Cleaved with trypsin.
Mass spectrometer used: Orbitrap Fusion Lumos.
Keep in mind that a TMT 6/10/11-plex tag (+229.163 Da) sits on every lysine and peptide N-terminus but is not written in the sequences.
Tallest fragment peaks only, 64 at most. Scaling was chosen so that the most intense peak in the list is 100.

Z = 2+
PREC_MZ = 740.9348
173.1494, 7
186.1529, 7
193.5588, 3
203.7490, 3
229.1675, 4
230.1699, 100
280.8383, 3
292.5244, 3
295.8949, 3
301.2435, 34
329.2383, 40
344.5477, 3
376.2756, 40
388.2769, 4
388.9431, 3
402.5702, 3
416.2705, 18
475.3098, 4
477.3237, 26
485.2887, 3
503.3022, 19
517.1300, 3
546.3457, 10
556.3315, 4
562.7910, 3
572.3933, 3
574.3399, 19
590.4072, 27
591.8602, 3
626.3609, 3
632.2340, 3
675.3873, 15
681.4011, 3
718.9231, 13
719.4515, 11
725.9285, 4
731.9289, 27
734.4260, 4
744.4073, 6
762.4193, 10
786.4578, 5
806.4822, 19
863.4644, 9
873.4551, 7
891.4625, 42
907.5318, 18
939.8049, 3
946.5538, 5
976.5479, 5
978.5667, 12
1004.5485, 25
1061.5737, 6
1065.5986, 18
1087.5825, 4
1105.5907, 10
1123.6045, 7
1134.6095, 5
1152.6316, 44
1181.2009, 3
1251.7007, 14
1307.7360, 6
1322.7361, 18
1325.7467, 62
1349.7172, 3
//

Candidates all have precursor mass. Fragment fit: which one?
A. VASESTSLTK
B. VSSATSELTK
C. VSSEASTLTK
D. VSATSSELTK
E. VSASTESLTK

VSSATSELTK, choice B. Matched b and y ions: 8 for A, 18 for B, 12 for C, 14 for D and 14 for E.

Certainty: 0.99
Explained peaks:
mz,ion
230.1699,cleaved tag
1152.6316,y9
891.4625,b7
376.2756,y1
329.2383,b1
301.2435,a1
731.9289,p-H2O 2+
590.4072,y3
477.3237,y2
1004.5485,b8
574.3399,b4
503.3022,b3
806.4822,y5
1065.5986,y8
907.5318,y6
416.2705,b2
675.3873,b5
978.5667,y7
719.4515,y4
762.4193,b6
546.3457,a4
1105.5907,b9
863.4644,a7
873.4551,b7-H2O
744.4073,b6-H2O
976.5479,a8
556.3315,b4-H2O
1087.5825,b9-H2O
734.4260,a6
475.3098,a3
388.2769,a2
485.2887,b3-H2O
572.3933,y3-H2O